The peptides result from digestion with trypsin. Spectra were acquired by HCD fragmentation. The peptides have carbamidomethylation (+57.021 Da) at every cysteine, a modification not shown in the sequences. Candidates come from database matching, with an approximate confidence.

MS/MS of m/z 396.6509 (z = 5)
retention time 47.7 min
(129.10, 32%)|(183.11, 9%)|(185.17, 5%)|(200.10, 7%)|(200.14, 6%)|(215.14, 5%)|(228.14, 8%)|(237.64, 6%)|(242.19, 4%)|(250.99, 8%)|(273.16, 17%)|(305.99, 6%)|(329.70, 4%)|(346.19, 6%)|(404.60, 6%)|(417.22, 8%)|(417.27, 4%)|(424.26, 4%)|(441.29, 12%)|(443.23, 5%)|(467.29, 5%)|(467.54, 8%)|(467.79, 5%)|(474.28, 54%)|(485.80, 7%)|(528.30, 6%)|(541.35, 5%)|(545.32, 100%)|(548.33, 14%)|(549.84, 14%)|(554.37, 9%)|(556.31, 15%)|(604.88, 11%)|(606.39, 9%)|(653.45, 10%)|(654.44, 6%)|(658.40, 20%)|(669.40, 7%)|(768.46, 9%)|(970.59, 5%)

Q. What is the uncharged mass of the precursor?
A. 1978.218 Da, calculated as (m/z − 1.00728) × 5.

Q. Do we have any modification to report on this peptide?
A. Negative.

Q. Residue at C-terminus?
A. Lysine, K.

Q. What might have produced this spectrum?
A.
  LNAKEIVLKAQILAGGRGK (confident, 99%)

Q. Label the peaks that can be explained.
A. 474.28 = y5; 237.64 = y5++; 545.32 = y6; 273.16 = y6++; 658.40 = y7; 329.70 = y7++; 970.59 = y10; 485.80 = y10++; 549.84 = y11++; 606.39 = y12++; 404.60 = y12+++; 228.14 = b2; 556.31 = b5; 669.40 = b6; 768.46 = b7; 604.88 = b11++; 441.29 = b12+++; 129.10 = y1-H2O; 200.14 = a2; 200.10 = AQ internal; 242.19 = LK internal; 443.23 = NAKE internal

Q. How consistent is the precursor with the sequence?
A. The m/z calculates to 396.6483, so the error is +6.5 ppm.

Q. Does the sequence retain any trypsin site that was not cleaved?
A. 3: after K4, K9 and R17.